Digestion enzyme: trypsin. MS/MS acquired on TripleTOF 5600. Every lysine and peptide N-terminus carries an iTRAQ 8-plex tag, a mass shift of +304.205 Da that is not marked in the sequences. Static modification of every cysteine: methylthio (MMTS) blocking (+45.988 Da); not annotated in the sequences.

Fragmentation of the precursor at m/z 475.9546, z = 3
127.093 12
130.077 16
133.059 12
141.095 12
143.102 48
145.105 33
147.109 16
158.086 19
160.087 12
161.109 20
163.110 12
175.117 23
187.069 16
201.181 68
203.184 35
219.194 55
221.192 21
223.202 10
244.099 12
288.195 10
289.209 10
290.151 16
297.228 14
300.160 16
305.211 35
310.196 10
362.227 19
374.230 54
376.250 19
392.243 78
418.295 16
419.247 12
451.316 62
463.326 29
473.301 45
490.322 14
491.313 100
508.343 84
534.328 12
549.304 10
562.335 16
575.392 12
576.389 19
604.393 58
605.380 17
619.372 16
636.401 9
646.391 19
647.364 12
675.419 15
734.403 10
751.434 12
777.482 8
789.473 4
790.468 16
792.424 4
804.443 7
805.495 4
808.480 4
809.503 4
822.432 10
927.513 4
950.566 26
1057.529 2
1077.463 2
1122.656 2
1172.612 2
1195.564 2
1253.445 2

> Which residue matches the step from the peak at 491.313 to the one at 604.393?
That is a gap of 113.080, so it matches leucine or isoleucine (L/I) (residue mass 113.084).

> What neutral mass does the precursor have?
It is 1424.842 Da, since (m/z − 1.00728) × 3 gives that value.

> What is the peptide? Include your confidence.
SVLADQGK - high, 99%

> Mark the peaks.
whole tag 305.211
b1+ 392.243
y1+ 451.316
a2+ 463.326
b2-H2O+ 473.301
b2+ 491.313
y2+ 508.343
b3+ 604.393
y3-NH3+ 619.372
y3+ 636.401
y4-NH3+ 734.403
y4+ 751.434
b5+ 790.468
y5-H2O+ 804.443

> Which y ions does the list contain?
y1, y2, y3 and y4.